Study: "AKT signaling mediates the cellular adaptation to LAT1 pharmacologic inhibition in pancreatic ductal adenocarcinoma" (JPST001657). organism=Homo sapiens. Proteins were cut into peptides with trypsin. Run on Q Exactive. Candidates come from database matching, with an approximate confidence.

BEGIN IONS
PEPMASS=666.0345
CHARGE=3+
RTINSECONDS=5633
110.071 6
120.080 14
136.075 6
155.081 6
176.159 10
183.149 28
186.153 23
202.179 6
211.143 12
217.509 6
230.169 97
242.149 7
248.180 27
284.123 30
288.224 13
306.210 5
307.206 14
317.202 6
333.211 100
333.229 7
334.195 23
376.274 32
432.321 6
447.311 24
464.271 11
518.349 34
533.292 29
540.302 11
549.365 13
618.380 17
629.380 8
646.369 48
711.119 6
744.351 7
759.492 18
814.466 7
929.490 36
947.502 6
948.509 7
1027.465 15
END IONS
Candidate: (+229.16)-SFS(+79.97)LPADPILQAAK(+229.16), probability 0.99
Calculated monoisotopic mass: 1995.0848 Da
Precursor mass error: -1.6 ppm
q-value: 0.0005
Protein match: Protein phosphatase 1 regulatory subunit 3G (PPP1R3G, B7ZBB8)
Location: 84-97
Taxon: Homo sapiens
Observed mass: 1995.082 Da
Ion assignments:
imm. F 120.08
intact tag 230.17
internal PAD 284.12
b1 317.20
y1 376.27
y2 447.31
b2 464.27
y3 518.35
b3-H3PO4 533.29
y4-NH3 629.38
b4-H3PO4 646.37
b4 744.35
y5 759.49
b6-H3PO4 814.47
b7-H3PO4 929.49
b7 1027.47